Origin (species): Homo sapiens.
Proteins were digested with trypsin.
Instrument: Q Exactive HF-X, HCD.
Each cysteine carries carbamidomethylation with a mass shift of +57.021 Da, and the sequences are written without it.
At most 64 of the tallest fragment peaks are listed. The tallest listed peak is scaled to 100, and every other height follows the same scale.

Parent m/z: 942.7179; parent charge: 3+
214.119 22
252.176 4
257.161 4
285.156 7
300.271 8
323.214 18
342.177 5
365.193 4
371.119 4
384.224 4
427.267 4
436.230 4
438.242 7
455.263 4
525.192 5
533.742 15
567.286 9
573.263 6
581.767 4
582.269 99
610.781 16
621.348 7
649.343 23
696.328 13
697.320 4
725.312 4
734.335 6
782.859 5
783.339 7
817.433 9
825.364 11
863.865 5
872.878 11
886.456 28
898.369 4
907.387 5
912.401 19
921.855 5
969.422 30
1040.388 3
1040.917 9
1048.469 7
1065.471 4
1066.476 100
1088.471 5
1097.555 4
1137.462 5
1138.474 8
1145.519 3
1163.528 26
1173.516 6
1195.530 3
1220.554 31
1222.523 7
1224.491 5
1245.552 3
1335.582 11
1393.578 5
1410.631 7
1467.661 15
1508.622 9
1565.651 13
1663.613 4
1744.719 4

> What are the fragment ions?
1066.476 y10; 582.269 y11++; 1220.554 y12; 969.422 y9; 886.456 b11-H3PO4; 1163.528 y11; 649.343 b8; 214.119 b3; 912.401 y8; 323.214 y3; 610.781 y12++; 533.742 y10++; 1565.651 b18-H3PO4; 696.328 y6; 825.364 y7; 872.878 y18-H3PO4++; 1335.582 y13; 567.286 y5; 817.433 b10; 1508.622 b17-H3PO4; 1222.523 y25-H3PO4++; 621.348 a8; 285.156 b4; 1048.469 y10-H2O; 438.242 y4; 573.263 y11-H2O++; 1137.462 y23-H3PO4++; 921.855 y18++; 342.177 b5; 1393.578 b16-H3PO4; 257.161 a4; 455.263 b6; 1097.555 b14-H3PO4; 1744.719 y18-H3PO4; 1663.613 b18; 427.267 a6; 252.176 y2; 365.193 internal GLGH; 1195.530 b14; 1145.519 y11-H2O

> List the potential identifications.
AAAAGLGHPAS[Phospho]PGGS[Phospho]EDGPPGSEEEDAAR[Label:13C(6)], 0.99

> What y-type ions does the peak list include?
y2, y3, y4, y5, y6, y7, y8, y9, y10, y11, y12, y13 and y18.

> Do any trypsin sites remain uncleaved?
It has none.

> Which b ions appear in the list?
b3, b4, b5, b6, b8, b10, b14 and b18.

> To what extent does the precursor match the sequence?
The m/z calculates to 942.7164, so the error is +1.6 ppm.